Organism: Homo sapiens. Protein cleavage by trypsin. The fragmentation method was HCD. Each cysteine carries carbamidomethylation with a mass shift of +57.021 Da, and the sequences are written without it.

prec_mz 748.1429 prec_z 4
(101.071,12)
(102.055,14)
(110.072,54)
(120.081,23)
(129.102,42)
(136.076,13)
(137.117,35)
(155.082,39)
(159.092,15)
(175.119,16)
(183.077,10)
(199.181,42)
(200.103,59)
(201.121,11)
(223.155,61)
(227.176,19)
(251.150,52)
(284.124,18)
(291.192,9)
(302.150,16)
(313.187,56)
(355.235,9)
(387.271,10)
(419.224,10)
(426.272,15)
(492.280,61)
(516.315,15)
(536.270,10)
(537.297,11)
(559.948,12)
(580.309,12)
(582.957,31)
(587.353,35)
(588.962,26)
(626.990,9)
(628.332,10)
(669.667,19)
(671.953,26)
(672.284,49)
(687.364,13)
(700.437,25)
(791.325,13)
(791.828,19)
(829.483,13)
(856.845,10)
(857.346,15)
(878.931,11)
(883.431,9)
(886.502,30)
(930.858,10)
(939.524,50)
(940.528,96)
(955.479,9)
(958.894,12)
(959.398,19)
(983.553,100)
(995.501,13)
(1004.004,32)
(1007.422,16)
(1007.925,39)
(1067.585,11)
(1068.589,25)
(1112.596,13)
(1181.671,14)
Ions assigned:
mz,ion
175.119,y1
387.271,y3
516.315,y4
587.353,y5
700.437,y6
829.483,y7
886.502,y8
983.553,y9
492.280,y9++
1112.596,y10
251.150,b2
580.309,b5
536.270,b14+++
559.948,b15+++
588.962,b16+++
1004.004,b18++
669.667,b18+++
223.155,a2
284.124,int EPG
102.055,immonium E
110.072,immonium H
159.092,immonium W
Rank 1: HITLDKTWKGSDHSASLEPGELAELVR - secure
Modifications: none
Monoisotopic mass: 2988.5305 Da
Error: +4.0 ppm
Matched intensity: 40%
Backbone bonds with an ion: 14 of 26
Precursor neutral mass: 2988.542 Da